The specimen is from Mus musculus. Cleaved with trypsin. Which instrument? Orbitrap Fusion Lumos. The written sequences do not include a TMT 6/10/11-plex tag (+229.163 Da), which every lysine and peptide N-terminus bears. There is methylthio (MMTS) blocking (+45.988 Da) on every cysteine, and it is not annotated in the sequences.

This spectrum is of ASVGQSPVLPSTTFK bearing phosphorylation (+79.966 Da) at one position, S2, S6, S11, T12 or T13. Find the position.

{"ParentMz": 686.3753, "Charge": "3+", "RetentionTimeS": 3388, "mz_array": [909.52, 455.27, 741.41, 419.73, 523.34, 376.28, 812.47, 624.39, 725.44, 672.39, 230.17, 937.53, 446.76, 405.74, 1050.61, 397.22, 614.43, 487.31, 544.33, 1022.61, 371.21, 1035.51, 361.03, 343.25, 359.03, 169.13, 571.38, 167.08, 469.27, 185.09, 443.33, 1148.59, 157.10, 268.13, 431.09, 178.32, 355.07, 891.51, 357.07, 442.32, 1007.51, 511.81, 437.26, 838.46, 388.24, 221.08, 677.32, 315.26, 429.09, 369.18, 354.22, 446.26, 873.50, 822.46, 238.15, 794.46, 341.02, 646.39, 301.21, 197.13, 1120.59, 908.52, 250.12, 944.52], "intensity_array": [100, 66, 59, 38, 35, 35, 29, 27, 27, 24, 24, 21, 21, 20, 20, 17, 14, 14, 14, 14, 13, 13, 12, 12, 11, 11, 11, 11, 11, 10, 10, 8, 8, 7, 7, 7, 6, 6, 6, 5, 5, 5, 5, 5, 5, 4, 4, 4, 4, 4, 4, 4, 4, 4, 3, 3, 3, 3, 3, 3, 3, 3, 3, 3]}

The ion evidence from b3+ at 487.31, b4+ at 544.33 and b5+ at 672.39 matches a modified S6 and not a modification on S2. For y6++ at 455.27, y5+ at 812.47 and y6+ at 909.52, S6 gives a match and placement on S11 gives none. Compatible with y6++ at 455.27, y5+ at 812.47 and y6+ at 909.52: S6. Not compatible: T12. S6 is the modified position, so the peptide reads ASVGQS[Phospho]PVLPSTTFK.

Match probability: 99%
Annotation: 376.28 y1+, 523.34 y2+, 624.39 y3+, 725.44 y4+, 812.47 y5+, 909.52 y6+, 455.27 y6++, 1022.61 y7+, 511.81 y7++, 301.21 b1+, 388.24 b2+, 487.31 b3+, 544.33 b4+, 672.39 b5+, 1035.51 b8+, 1148.59 b9+, 354.22 y4-H2O++, 794.46 y5-H2O+, 891.51 y6-H2O+, 446.26 y6-H2O++, 741.41 b6-H3PO4+, 838.46 b7-H3PO4+, 937.53 b8-H3PO4+, 1050.61 b9-H3PO4+, 1007.51 a8+, 1120.59 a9+, 157.10 int. VG, 167.08 int. PS-H2O, 169.13 int. PV-CO, 185.09 int. PS, 197.13 int. PV, 230.17 cleaved tag